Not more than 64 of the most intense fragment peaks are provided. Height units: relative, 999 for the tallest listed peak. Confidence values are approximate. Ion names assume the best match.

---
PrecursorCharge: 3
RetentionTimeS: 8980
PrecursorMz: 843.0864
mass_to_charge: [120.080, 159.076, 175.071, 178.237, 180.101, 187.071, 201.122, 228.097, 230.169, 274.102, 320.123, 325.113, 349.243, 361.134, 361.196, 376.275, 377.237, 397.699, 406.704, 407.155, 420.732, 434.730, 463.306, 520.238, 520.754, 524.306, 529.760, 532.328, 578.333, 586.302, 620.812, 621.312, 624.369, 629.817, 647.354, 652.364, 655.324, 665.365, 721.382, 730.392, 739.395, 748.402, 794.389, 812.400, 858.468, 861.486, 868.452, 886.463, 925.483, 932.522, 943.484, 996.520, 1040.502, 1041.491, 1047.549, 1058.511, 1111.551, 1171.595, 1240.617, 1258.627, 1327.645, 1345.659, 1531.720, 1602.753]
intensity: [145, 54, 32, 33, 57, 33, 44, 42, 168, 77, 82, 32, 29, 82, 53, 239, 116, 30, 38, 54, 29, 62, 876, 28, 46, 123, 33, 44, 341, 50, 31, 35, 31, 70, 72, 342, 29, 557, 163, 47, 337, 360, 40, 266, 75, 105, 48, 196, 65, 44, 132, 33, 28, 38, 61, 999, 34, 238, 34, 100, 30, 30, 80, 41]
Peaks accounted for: 376.28 [y1]; 463.31 [y2]; 578.33 [y3]; 665.37 [y4]; 812.40 [y5]; 406.70 [y5++]; 925.48 [y6]; 996.52 [y7]; 1111.55 [y8]; 377.24 [b1]; 524.31 [b2]; 652.36 [b3]; 739.40 [b4]; 886.46 [b5]; 943.48 [b6]; 1058.51 [b7]; 1171.60 [b8]; 1258.63 [b9]; 1345.66 [b10]; 1531.72 [b12]; 1602.75 [b13]; 647.35 [y4-H2O]; 748.40 [y5-CH4SO]; 794.39 [y5-H2O]; 397.70 [y5-H2O++]; 861.49 [y6-CH4SO]; 932.52 [y7-CH4SO]; 1047.55 [y8-CH4SO]; 721.38 [b4-H2O]; 868.45 [b5-H2O]; 1040.50 [b7-H2O]; 1041.49 [b7-NH3]; 1240.62 [b9-H2O]; 1327.65 [b10-H2O]; 349.24 [a1]; 624.37 [a3]; 858.47 [a5]; 159.08 [int(SA)]; 175.07 [int(SS)]; 187.07 [int(AD)]; 201.12 [int(LS)]; 274.10 [int(SAD)]; 320.12 [int(FGD)]; 361.13 [int(SSAD)]; 407.16 [int(SFGD)]; 120.08 [immonium F]; 230.17 [whole tag]
Assignment: [TMT6plex]-FFQSFGDLSSADAIM[Oxidation]SN[Deamidated]SK[TMT6plex]
Reliability: 0.99
Formula: C106[13C]8H173N23[15N]2O37S
Theoretical neutral mass: 2526.2354 Da
Precursor error: +0.8 ppm
Intensity explained: 91%
Bond coverage: 18 of 18
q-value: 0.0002
Protein: Globin A1 (GLNA1, M3WVZ4)
Position in protein: 42-60
Order not shown by the fragments: none

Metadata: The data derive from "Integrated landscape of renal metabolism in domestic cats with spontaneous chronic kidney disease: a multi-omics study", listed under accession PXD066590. Taxon: Felis catus. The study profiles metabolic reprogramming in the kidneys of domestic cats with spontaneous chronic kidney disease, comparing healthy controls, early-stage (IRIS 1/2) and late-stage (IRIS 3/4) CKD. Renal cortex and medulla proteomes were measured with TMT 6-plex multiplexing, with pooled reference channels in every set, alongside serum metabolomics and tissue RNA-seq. Conditions of this sample: material: kidney cortex. Digestion protease: trypsin. The data come from Orbitrap Fusion Lumos.